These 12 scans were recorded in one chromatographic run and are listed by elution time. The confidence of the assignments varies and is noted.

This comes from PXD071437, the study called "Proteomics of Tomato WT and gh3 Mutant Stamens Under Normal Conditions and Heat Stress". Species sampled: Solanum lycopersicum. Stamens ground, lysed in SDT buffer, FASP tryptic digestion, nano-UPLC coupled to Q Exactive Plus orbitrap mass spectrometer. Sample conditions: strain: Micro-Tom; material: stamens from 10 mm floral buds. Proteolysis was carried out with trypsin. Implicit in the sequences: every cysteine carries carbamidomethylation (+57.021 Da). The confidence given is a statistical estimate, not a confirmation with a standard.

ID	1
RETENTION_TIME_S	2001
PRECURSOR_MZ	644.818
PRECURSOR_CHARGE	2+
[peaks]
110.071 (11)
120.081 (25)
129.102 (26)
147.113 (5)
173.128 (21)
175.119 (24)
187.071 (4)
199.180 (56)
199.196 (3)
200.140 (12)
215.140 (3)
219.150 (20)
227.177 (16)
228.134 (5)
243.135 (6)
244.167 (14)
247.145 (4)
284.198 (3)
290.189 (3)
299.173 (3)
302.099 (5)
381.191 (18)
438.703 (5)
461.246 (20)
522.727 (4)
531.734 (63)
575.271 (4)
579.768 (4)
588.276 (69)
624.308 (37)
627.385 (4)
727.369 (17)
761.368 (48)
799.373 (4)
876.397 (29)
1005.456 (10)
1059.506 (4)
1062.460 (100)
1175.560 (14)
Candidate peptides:
#1 ILGEDHYNTAR (99%)
Identified fragments:
1062.460	y9+
588.276	y10++
531.734	y9++
199.180	a2+
761.368	y6+
624.308	y5+
876.397	y7+
175.119	y1+
461.246	y4+
381.191	y6++
227.177	b2+
1175.560	y10+
110.071	immonium H
1005.456	y8+
438.703	y7++
302.099	int. GED
522.727	y9-H2O++
579.768	y10-NH3++
187.071	int. GE
284.198	b3+

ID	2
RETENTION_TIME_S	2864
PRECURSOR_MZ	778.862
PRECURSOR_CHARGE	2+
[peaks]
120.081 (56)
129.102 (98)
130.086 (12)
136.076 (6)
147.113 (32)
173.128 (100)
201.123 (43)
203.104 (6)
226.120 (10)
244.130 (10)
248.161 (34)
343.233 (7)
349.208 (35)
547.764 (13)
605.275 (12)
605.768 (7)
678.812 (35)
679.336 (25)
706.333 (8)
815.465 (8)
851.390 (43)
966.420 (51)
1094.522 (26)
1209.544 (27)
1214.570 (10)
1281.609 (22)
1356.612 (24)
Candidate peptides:
#1 SLFDKDGDGCITTK (90%)
Identified fragments:
173.128	a2+
129.102	y1-H2O+
120.081	immonium F
966.420	y9+
851.390	y8+
201.123	b2+
678.812	y12++
349.208	y3+
248.161	y2+
147.113	y1+
1209.544	y11+
1094.522	y10+
1356.612	y12+
547.764	y10++
130.086	y1-NH3+
605.275	y11++
244.130	int. DK
203.104	int. TT

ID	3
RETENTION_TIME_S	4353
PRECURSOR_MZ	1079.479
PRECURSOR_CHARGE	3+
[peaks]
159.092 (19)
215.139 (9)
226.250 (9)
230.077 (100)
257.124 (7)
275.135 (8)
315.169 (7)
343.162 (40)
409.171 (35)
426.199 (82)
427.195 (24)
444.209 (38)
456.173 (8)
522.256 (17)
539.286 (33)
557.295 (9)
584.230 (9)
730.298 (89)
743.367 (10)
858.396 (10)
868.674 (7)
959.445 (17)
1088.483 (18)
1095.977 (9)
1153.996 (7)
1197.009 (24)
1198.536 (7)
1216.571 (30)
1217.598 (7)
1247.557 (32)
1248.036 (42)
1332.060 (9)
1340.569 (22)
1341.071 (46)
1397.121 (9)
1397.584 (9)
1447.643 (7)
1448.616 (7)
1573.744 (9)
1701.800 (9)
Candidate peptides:
#1 DNLTLWTSDMQDDGADEIKEDPKPEEKN(+0.98) picked at isotope +2 (35%)
#2 DNLTLWTSDMQDDGADEIKEDPKPEEKN picked at isotope +3 (15%)
#3 DNLTLWTSDMQ(+0.98)DDGADEIKEDPKPEEKN picked at isotope +2 (10%)
The 1 Da shift has two readings: isotope or deamidation.
Identified fragments, taking the likeliest candidate:
230.077	b2+
426.199	b4-H2O+
343.162	b3+
444.209	b4+
539.286	b5-H2O+
1197.009	b21++
159.092	immonium W
743.367	b6+
557.295	b5+
215.139	int. LT
315.169	a3+

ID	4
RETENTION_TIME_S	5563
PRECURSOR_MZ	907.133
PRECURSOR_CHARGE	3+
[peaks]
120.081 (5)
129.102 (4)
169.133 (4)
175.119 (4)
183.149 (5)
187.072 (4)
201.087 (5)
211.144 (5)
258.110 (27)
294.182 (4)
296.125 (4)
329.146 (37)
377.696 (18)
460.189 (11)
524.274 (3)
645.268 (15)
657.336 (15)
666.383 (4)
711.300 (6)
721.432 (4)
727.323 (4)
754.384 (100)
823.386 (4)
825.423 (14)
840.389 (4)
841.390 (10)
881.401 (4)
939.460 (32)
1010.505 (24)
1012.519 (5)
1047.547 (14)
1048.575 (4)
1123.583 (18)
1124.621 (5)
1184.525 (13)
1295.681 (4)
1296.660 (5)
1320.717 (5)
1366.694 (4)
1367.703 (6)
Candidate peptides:
#1 DAAAMGQPVPISTLATALANAPPEQQR picked at isotope +1 (99%)
Identified fragments:
754.384	y6+
329.146	b4+
939.460	y8+
258.110	b3+
1010.505	y9+
1123.583	y10+
377.696	y6++
657.336	y5+
645.268	b7+
825.423	y7+
460.189	b5+
841.390	b9+
1367.703	y13+ 13C
211.144	int. PI
183.149	int. PI-CO
175.119	y1+
187.072	b2+
1366.694	y13+
1295.681	y12+
294.182	int. PVP
823.386	b9-H2O+

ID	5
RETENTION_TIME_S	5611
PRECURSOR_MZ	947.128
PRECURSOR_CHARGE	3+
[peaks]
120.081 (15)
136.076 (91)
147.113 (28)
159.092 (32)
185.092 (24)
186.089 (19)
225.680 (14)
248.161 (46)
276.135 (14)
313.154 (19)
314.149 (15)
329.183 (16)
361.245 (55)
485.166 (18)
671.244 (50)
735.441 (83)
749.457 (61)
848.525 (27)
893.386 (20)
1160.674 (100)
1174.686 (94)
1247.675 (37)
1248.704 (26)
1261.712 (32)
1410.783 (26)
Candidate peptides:
#1 GSNGDAWLEANGQQYSPSQIGAFVLTK picked at isotope +1 (60%)
#2 GSN(+0.98)GDAWLEANGQQYSPSQIGAFVLTK (10%)
#3 GSNGDAWLEAN(+0.98)GQQYSPSQIGAFVLTK (5%)
The 1 Da shift has two readings: isotope or deamidation.
Identified fragments, taking the likeliest candidate:
1160.674	y11+
136.076	immonium Y
735.441	y7+
361.245	y3+
671.244	b7-NH3+
248.161	y2+
159.092	immonium W
147.113	y1+
848.525	y8+
185.092	int. SP
313.154	int. PSQ
186.089	int. AN
485.166	b6-NH3+
329.183	int. SQI
314.149	int. GQQ
120.081	immonium F
276.135	int. GAF

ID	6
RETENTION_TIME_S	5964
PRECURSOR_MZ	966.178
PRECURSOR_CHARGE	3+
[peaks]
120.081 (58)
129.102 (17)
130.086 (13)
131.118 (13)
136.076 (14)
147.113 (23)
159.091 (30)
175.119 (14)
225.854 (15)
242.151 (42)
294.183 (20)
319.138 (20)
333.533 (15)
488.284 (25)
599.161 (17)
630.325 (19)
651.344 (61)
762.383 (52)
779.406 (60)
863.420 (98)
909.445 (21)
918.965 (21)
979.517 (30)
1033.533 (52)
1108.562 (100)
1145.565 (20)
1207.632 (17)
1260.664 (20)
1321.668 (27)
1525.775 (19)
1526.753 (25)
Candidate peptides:
#1 LQMGEVVSTIPTIGFNVETVQYNNIK picked at isotope +2 (90%)
Identified fragments:
1108.562	y9+
651.344	y5+
779.406	y6+
120.081	immonium F
762.383	y6-NH3+
242.151	b2+
979.517	y8+
1321.668	y11+
488.284	y4+
147.113	y1+
918.965	y16++
319.138	int. GFN
1525.775	y13+
630.325	int. PTIGFN
1207.632	y10+
129.102	y1-H2O+
136.076	immonium Y
130.086	y1-NH3+

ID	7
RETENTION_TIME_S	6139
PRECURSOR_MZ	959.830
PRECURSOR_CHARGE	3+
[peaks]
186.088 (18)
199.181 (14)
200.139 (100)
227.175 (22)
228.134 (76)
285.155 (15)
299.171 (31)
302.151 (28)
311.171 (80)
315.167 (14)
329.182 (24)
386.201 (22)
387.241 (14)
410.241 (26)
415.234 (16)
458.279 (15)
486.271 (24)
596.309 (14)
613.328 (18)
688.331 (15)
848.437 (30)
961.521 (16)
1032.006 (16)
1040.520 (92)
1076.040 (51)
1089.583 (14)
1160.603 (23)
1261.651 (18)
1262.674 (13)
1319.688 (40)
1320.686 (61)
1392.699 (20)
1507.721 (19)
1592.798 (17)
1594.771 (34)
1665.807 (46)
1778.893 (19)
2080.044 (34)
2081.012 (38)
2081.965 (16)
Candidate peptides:
#1 NITVNAIAPGFIASDMTAQLSEDIEKK picked at isotope +1 (99%)
Identified fragments:
200.139	a2+
1040.520	y19++
311.171	b3-H2O+
228.134	b2+
1076.040	y20++
1665.807	y15+
1594.771	y14+
2080.044	y19+
299.171	int. NAI
848.437	y7+
302.151	int. PGF
410.241	b4-H2O+
486.271	int. PGFIA
329.182	b3+
1160.603	y10+
386.201	int. TVNA
1392.699	y12+
1778.893	y16+
1507.721	y13+
1261.651	y11+
613.328	b6+
186.088	int. NA
415.234	int. PGFI
961.521	y8+
1032.006	y19-NH3++
688.331	y12-NH3++
285.155	int. VNA
596.309	b6-NH3+
1089.583	y9+
315.167	int. TVN

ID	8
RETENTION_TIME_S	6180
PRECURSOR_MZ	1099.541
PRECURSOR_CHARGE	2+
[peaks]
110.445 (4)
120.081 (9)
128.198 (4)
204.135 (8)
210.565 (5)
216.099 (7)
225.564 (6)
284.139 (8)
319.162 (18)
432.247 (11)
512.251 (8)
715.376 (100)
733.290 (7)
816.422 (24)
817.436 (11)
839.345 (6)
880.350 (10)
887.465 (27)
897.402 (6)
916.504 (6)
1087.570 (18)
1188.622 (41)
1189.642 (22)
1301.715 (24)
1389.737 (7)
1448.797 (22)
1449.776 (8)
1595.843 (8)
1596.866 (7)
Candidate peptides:
#1 NTN(+0.98)GSQFFITTVATPWLDGK (85%)
Identified fragments:
715.376	y6+
1188.622	y11+
887.465	y8+
1301.715	y12+
816.422	y7+
1448.797	y13+
1087.570	y10+
319.162	y3+
432.247	y4+
880.350	b8-NH3+
120.081	immonium F
204.135	y2+
1595.843	y14+
284.139	int. PW
512.251	int. PWLD
216.099	b2+
733.290	b7-NH3+

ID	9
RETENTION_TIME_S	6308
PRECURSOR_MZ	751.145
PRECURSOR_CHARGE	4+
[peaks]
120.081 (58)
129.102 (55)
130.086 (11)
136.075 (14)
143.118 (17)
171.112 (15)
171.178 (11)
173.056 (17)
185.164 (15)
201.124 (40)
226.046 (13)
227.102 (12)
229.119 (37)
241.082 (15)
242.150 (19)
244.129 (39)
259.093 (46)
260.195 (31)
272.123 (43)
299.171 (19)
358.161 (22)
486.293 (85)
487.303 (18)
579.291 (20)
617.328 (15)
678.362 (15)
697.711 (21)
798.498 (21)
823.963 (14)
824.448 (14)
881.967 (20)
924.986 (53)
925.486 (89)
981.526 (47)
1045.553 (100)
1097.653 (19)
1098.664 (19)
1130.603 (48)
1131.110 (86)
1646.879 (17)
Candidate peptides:
#1 N(+0.98)GVEEVLGLGALSDYEKEGLEALKPELK (90%)
Identified fragments:
1045.553	y19++
925.486	y16++ 13C
1131.110	y21++ 13C
486.293	y4+
129.102	y1-H2O+
924.986	y16++
1130.603	y21++
981.526	y17++
259.093	int. EE
272.123	b3+
201.124	int. LS
244.129	a3+
229.119	int. VE
260.195	y2+
358.161	int. VEE
798.498	y7+
1098.664	y10+ 13C
242.150	int. LGA
299.171	int. GLGA
1097.653	y10+
1646.879	y14+
143.118	int. LG-CO
173.056	b2+
171.112	int. LG
241.082	int. EE-H2O
678.362	y18+++
823.963	y14++
136.075	immonium Y
227.102	int. PE
130.086	y1-NH3+

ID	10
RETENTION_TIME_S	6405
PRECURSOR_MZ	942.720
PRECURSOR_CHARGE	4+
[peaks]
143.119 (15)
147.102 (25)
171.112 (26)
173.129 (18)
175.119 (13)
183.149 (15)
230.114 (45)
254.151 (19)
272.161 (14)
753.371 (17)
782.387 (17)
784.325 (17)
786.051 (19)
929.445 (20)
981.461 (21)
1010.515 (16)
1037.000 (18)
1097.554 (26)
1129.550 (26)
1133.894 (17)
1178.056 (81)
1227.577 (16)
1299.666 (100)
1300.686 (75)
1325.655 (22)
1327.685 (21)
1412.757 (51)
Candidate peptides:
#1 AVTVFGIRNPEDIPWGEAGADFVVESTGVFTDKDK picked at isotope +1 (90%)
Identified fragments:
1299.666	b12+
1178.056	y22++
1412.757	b13+
1097.554	y10+
171.112	b2+
1325.655	y12+
254.151	b3-H2O+
753.371	y6+
1010.515	y9+
143.119	a2+
272.161	b3+

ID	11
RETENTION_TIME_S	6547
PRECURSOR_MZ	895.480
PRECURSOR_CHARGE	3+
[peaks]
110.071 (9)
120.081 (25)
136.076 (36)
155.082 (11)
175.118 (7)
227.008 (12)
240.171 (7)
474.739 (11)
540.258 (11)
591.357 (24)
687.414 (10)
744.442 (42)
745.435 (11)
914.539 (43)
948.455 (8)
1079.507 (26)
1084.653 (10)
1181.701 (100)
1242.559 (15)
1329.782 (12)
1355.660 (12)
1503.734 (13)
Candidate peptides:
#1 IGHVNQANNMYLFPGIGLGALLSGAR picked at isotope +1 (90%)
Identified fragments:
1181.701	y13+
914.539	y10+
744.442	y8+
136.076	immonium Y
1079.507	b10+
120.081	immonium F
591.357	y13++
1242.559	b11+
1355.660	b12+
155.082	int. PG
474.739	b9++
540.258	b10++
687.414	y7+
1084.653	y12+
110.071	immonium H
948.455	b9+
175.118	y1+

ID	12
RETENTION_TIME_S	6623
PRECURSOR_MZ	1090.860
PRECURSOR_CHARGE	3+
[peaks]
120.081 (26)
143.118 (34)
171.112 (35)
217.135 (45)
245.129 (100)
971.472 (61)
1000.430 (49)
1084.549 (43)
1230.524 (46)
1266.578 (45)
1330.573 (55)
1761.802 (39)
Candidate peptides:
#1 VALQSDDIELVAVNDPFITTEYM(+15.99)TYMFK picked at isotope +1 (35%)
#2 VALQSDDIELVAVNDPFITTEYMTYM(+15.99)FK picked at isotope +1 (20%)
Too few site-determining ions to place the modification firmly.
Identified fragments, taking the likeliest candidate:
245.129	int. PF
971.472	b9+
1330.573	y10+
217.135	int. PF-CO
1266.578	y10-CH4SO+
1084.549	b10+
171.112	b2+
143.118	a2+
120.081	immonium F